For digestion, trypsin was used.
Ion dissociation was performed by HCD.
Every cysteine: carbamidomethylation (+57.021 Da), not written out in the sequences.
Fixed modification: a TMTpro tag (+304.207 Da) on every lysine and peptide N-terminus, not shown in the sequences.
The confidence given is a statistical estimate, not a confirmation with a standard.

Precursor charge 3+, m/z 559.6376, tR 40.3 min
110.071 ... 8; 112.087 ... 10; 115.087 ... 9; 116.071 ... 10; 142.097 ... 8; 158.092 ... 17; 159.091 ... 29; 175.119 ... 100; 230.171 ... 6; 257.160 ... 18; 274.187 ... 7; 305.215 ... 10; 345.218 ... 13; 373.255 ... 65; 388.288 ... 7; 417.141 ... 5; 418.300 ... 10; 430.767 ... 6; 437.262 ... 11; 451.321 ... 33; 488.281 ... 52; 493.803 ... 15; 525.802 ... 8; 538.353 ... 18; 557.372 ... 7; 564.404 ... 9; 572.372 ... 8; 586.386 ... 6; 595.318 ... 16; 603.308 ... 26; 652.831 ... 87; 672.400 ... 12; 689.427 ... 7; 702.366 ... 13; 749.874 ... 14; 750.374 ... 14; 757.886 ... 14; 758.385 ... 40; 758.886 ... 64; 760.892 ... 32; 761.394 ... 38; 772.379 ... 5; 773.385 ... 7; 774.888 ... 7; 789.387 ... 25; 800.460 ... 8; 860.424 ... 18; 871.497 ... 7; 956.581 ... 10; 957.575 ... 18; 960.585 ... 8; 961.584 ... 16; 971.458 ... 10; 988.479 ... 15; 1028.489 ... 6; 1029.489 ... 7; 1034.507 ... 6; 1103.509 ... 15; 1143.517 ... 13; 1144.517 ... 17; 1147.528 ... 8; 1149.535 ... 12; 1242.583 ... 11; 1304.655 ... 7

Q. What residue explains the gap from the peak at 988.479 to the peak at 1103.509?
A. The two peaks differ by 115.030; this matches aspartate (D), residue mass 115.027.

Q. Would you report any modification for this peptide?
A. Negative.

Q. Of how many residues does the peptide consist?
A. 11 residues.

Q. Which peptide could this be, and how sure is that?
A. IRDQAWDDVVR 99%

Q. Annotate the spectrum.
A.
- y(1), 175.119
- y(2), 274.187
- y(3), 373.255
- y(4), 488.281
- y(5), 603.308
- y(6), 789.387
- y(7), 860.424
- y(8), 988.479
- y(9), 1103.509
- b(1), 418.300
- b(3), 689.427
- b(3)++, 345.218
- b(7)++, 595.318
- b(8), 1304.655
- b(8)++, 652.831
- b(9)++, 702.366
- y(1)-NH3, 158.092
- y(2)-NH3, 257.160
- y(8)-NH3, 971.458
- y(10)-NH3, 1242.583
- b(2)-NH3, 557.372
- b(3)-NH3, 672.400
- b(4)-NH3, 800.460
- b(5)-NH3, 871.497
- WDD internal, 417.141
- R-NH3 immonium, 112.087
- W immonium, 159.091
- cleaved tag, 305.215

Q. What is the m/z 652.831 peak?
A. The ion at m/z 652.831 is b(8)++, corresponding to the first 8 residues (IRDQAWDD), charge 2+.